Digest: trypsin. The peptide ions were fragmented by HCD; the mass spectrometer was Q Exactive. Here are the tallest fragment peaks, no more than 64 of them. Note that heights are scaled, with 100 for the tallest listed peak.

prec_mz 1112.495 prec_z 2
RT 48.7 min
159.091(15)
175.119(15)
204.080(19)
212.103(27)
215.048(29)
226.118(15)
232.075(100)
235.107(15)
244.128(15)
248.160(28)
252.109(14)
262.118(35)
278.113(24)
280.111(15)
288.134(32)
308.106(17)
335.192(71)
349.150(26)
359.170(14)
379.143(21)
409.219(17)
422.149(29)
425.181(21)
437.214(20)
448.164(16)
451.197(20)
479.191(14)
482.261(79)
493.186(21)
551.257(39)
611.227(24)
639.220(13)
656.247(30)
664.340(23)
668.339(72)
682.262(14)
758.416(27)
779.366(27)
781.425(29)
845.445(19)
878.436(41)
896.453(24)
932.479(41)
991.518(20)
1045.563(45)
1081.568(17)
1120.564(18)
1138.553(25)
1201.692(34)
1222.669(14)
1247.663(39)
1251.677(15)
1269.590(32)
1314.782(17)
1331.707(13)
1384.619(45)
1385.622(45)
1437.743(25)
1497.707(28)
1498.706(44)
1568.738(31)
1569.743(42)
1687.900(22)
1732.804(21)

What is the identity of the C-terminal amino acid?
K, that is, lysine.

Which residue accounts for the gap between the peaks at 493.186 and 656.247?
The gap amounts to 163.061; the matching residue is tyrosine (Y) at residue mass 163.063.

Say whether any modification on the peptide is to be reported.
Yes, the peptide has carbamidomethylation on C2.

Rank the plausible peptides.
AC(+57.02)FNYALDMNQDLWFSTK (0.99)

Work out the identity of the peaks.
159.091 [Imm-W]; 204.080 [a2]; 232.075 [b2]; 235.107 [YA internal]; 248.160 [y2]; 262.118 [FN internal]; 278.113 [NY internal]; 280.111 [C(+57.02)F-CO internal]; 308.106 [C(+57.02)F internal]; 335.192 [y3]; 349.150 [NYA internal]; 379.143 [b3]; 422.149 [C(+57.02)FN internal]; 425.181 [FNY internal]; 482.261 [y4]; 493.186 [b4]; 639.220 [b5-NH3]; 656.247 [b5]; 668.339 [y5]; 781.425 [y6]; 878.436 [y7-H2O]; 896.453 [y7]; 1138.553 [y9]; 1269.590 [y10]; 1384.619 [y11]; 1385.622 [y11 13C]; 1497.707 [y12]; 1498.706 [y12 13C]; 1568.738 [y13]; 1569.743 [y13 13C]

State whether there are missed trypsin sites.
Missed cleavages: none.

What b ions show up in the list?
b2, b3, b4 and b5.